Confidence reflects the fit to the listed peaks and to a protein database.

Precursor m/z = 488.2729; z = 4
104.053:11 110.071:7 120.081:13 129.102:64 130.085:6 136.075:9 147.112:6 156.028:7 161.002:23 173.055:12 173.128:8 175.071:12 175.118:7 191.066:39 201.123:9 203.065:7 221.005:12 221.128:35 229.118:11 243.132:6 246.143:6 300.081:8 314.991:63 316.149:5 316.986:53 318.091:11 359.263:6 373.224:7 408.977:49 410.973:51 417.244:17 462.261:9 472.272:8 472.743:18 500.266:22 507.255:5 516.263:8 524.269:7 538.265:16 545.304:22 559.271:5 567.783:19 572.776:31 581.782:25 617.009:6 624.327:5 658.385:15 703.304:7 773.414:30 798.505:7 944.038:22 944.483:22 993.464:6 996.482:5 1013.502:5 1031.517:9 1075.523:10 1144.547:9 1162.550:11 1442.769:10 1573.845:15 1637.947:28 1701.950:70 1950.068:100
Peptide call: TFKIRM(+15.99)EPDETVKVLK
Certainty: 0.90
Runners-up: nothing close
Formula: C87H148N22O26S; Error: -1.6 ppm; Share of listed intensity explained: 35%; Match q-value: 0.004; Protein's organism: Bos taurus; Neutral mass: 1949.062 Da
Identified fragments: 104.053 (imm M), 120.081 (imm F), 129.102 (y1-H2O), 130.085 (y1-NH3), 147.112 (y1), 221.128 (a2), 359.263 (y3), 472.272 (precursor-CH4SO++++), 559.271 (b9-NH3++), 567.783 (b9++), 617.009 (y15+++), 798.505 (y7-H2O), 1442.769 (y12-H2O), 1573.845 (y13), 1637.947 (y14-CH4SO), 1701.950 (y14), 1950.068 (precursor)
Likely co-fragmented peptide: KIMKGEADAMSLDG/3 at m/z 489.24, with 191.066 (y2), 373.224 (b3), 944.483 (b9), 1075.523 (b10), 1162.550 (b11)

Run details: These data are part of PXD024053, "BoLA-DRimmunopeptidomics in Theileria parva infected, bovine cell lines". The sample material stems from Bos taurus. Enzyme field: none; sample not digested.